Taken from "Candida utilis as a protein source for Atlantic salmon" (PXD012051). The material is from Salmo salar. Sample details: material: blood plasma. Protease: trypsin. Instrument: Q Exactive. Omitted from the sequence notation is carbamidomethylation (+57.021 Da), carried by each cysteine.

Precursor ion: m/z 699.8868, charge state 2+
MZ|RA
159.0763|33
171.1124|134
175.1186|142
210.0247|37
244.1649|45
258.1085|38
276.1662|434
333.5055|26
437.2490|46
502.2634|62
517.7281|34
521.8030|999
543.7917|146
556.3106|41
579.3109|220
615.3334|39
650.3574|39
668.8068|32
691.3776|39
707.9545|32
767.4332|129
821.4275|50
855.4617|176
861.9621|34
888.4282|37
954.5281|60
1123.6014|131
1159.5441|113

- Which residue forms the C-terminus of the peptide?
  Arginine, symbol R.

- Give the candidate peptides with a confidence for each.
  VAAN(deam)AVITRPETR
How sure: 99%

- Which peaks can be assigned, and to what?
  b2 = 171.11 | y1 = 175.12 | internal AAN(deam) = 258.11 | y2 = 276.17 | y4 = 502.26 | y9++ = 521.80 | y10++ = 579.31 | y12++ = 650.36 | precursor-NH3++ = 691.38 | y7-NH3 = 855.46 | y8-NH3 = 954.53 | b11 = 1123.60

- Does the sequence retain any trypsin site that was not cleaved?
  None.

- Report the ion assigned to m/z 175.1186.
  Peak at m/z 175.1186, assigned y1: the last residue (R), charge 1+.

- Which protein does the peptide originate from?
  Serotransferrin (LOC106599563, A0A1S3R1U4), residues 589 to 601.

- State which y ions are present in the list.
  y1, y2, y4, y9, y10 and y12.